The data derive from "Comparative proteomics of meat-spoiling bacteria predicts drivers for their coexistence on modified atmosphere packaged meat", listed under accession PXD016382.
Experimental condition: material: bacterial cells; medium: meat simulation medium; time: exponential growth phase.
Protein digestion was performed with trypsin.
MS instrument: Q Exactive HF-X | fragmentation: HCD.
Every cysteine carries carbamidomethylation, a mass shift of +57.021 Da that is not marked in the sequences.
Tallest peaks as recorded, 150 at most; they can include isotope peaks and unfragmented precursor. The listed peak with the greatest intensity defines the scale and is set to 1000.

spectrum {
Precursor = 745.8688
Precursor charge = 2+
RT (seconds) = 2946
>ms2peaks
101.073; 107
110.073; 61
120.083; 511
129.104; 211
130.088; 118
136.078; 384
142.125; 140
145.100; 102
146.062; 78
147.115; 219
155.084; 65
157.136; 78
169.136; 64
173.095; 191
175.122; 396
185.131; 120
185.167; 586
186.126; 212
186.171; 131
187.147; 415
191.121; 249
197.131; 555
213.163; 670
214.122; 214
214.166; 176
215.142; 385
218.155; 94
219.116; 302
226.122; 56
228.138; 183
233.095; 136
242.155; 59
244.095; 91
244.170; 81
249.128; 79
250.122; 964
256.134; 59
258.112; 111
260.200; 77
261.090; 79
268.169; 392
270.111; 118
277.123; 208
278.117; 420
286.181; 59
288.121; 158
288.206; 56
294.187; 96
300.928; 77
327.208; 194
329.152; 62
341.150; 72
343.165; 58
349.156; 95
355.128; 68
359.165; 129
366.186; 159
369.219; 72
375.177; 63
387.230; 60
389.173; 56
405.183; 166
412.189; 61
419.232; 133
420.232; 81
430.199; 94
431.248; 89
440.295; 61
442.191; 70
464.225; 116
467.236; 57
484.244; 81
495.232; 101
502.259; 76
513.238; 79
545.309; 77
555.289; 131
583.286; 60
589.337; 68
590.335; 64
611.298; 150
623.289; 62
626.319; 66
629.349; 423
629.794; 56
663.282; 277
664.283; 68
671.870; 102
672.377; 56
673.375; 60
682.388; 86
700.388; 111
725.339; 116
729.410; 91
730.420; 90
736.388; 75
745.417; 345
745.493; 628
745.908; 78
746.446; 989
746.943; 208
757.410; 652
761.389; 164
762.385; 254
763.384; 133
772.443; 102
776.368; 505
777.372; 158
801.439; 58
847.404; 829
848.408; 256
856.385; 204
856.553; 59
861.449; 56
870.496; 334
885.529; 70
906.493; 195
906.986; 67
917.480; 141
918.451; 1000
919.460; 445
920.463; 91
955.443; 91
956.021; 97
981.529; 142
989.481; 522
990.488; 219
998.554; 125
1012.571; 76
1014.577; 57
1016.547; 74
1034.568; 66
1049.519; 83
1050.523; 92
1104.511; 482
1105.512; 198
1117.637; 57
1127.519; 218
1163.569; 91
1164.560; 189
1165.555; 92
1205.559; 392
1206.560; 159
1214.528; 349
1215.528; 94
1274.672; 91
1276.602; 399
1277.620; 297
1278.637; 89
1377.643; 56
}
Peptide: LTATDAAAIN[-17.0265]EFDR
Chance of being right: 70%
Precursor neutral mass: 1489.723 Da
Peak labels: imm(F) at 120.083 | y1 at 175.122 | a2 at 187.147 | b2-H2O at 197.131 | int. AAA at 214.122 | b2 at 215.142 | int. DAA at 258.112 | b3-H2O at 268.169 | int. ATD-H2O at 270.111 | b3 at 286.181 | int. ATD at 288.121 | int. AAAI at 327.208 | int. DAAA at 329.152 | b4-H2O at 369.219 | b4 at 387.230 | int. TATD at 389.173 | b5-H2O at 484.244 | b5 at 502.259 | b6-H2O at 555.289 | b7-H2O at 626.319 | y12-H2O^2 at 629.794 | y5 at 663.282 | y5 isotope at 664.283 | y6 at 776.368 | y6 isotope at 777.372 | y7 at 847.404 | y7 isotope at 848.408 | y8 at 918.451 | y8 isotope at 919.460 | y8 2nd isotope at 920.463 | y9 at 989.481 | y9 isotope at 990.488 | y10 at 1104.511 | y10 isotope at 1105.512 | y11 at 1205.559 | y11 isotope at 1206.560 | y12 at 1276.602 | y13 at 1377.643